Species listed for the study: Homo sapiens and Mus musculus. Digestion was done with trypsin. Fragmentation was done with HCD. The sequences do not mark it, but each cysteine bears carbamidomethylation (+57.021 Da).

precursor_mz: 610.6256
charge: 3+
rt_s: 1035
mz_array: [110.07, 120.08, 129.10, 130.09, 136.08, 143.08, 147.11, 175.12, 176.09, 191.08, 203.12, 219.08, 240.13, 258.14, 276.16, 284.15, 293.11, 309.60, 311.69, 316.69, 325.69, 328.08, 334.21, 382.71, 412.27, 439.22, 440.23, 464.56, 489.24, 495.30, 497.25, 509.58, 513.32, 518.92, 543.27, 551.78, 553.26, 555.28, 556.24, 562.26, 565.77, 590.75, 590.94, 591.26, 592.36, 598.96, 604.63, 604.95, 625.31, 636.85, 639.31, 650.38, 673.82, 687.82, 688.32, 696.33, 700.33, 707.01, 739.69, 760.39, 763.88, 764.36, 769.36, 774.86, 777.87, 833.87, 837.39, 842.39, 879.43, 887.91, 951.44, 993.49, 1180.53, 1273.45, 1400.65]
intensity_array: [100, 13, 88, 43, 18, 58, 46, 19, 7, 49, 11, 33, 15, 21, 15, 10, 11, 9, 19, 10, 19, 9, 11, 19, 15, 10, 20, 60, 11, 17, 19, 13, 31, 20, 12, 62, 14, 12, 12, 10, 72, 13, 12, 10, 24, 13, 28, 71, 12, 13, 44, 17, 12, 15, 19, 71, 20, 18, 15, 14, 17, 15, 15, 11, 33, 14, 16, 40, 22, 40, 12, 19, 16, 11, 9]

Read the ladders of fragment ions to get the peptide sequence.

Precursor m/z 610.6256, charge 3+, neutral mass 1828.855 Da.

y series, C-terminal residue first, counted from water plus a proton (19.018):
y1 147.11: +128.09 = K
y2 276.16: +129.05 = E
y3 439.22: +163.06 = Y
y4 553.26: +114.04 = N
y5 700.33: +147.07 = F
y6 837.39: +137.06 = H
y7 951.44: +114.05 = N
Gap between the last y ion and the whole peptide (MH+): 878.42 = a gap, not read here

b ladder, starting at 1.007 for a proton, read from the N-terminus:
b? 412.27: +411.26 = a gap, not read here
b? 513.32: +101.05 = T
b? 650.38: +137.06 = H
b? 993.49: +343.11 = a gap, not read here

The complement of y 951.44 lies 229.05 from b 650.38: a gap, not read here

That gives [gap 411.26]TH[gap 229.05]NHFNYEK; these steps do not settle the rest.

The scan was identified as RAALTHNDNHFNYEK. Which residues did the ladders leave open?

411.26 = RAAL (calculated 411.259)
229.05 = ND (calculated 229.070)
The whole peptide comes to 1828.860 Da, against 1828.855 measured.

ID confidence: secure
Peak labels: 110.07 -> imm. H, 129.10 -> y1-H2O, 565.77 -> b10++, 604.95 -> prec-NH3+++, 696.33 -> b12++, 143.08 -> internal-AA, 147.11 -> y1, 639.31 -> b11++, 130.09 -> y1-NH3, 842.39 -> b14++, 777.87 -> b13++, 513.32 -> b5, 604.63 -> prec-H2O+++, 258.14 -> y2-H2O, 440.23 -> b8++, 700.33 -> y5, 497.25 -> b9++, 382.71 -> b7++, 993.49 -> b9, 325.69 -> b6++, 688.32 -> b12-NH3++ M+1, 136.08 -> imm. Y, 495.30 -> b5-H2O, 650.38 -> b6, 837.39 -> y6, 276.16 -> y2, 769.36 -> b13-NH3++, 687.82 -> b12-NH3++, 412.27 -> b4, 553.26 -> y4, 833.87 -> b14-NH3++, 120.08 -> imm. F, 590.75 -> y9++, 951.44 -> y7, 293.11 -> internal-YE, 316.69 -> b6-H2O++, 439.22 -> y3